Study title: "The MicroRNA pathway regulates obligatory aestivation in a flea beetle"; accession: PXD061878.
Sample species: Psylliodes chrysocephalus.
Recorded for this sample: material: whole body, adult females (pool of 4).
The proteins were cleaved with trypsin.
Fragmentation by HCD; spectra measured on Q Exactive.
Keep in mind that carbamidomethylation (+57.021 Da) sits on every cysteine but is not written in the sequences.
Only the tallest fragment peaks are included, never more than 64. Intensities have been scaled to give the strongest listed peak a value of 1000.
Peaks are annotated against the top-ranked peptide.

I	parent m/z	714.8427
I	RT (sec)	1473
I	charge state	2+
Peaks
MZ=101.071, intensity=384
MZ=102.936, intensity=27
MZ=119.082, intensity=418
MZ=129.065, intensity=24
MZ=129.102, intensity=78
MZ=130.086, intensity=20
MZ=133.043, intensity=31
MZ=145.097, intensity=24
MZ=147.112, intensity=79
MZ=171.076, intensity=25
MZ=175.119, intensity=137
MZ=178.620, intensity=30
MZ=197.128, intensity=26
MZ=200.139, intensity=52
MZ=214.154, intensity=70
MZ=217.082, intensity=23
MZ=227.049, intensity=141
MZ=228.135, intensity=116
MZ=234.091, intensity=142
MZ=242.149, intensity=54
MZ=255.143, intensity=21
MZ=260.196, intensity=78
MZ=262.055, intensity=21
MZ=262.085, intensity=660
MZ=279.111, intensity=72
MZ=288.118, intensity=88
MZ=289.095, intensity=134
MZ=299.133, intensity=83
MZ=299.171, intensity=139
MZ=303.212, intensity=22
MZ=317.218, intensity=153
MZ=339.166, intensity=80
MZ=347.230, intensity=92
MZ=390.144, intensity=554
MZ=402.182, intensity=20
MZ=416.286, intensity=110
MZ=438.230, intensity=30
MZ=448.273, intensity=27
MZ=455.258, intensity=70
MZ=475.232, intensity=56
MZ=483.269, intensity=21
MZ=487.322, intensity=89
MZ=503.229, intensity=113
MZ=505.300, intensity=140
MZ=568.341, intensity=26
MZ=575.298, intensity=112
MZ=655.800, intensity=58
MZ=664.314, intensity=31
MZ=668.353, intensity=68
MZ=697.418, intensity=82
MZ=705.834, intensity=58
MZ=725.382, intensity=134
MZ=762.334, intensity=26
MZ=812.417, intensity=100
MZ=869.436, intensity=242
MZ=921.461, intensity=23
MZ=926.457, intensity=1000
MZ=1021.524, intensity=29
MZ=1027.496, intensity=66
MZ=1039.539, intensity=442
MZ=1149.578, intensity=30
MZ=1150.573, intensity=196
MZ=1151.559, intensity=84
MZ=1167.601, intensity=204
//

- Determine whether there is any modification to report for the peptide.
  No reportable modification.

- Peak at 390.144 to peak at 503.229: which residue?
  They sit 113.085 apart, and that matches leucine or isoleucine (L/I) (residue mass 113.084).

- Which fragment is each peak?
  101.071 is immonium Q, 129.102 is y1-18, 130.086 is y1-17, 133.043 is immonium C(cam), 147.112 is y1, 214.154 is int. QL-28, 228.135 is int. LGG, 234.091 is a2, 242.149 is int. QL, 260.196 is y2, 262.085 is b2, 289.095 is int. CQ, 299.171 is int. QLG, 347.230 is y3, 390.144 is b3, 402.182 is int. CQL, 448.273 is y4, 475.232 is a4, 503.229 is b4, 505.300 is y5, 575.298 is y12-18^2, 655.800 is y13-17^2, 664.314 is y13^2, 668.353 is y6, 705.834 is precursor-18^2, 725.382 is y7, 812.417 is y8, 869.436 is y9, 926.457 is y10, 1021.524 is y11-18, 1039.539 is y11, 1149.578 is y12-18, 1150.573 is y12-17, 1167.601 is y12

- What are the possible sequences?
  TCQLGGSGYGTSLK
Match confidence: secure

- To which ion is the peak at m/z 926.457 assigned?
  The ion observed at m/z 926.457 is y10. It represents the last 10 residues (GGSGYGTSLK), charge 1+.

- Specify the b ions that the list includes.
  b2, b3 and b4.

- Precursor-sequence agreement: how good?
  From the calculated m/z, 714.8430, an error of -0.4 ppm follows.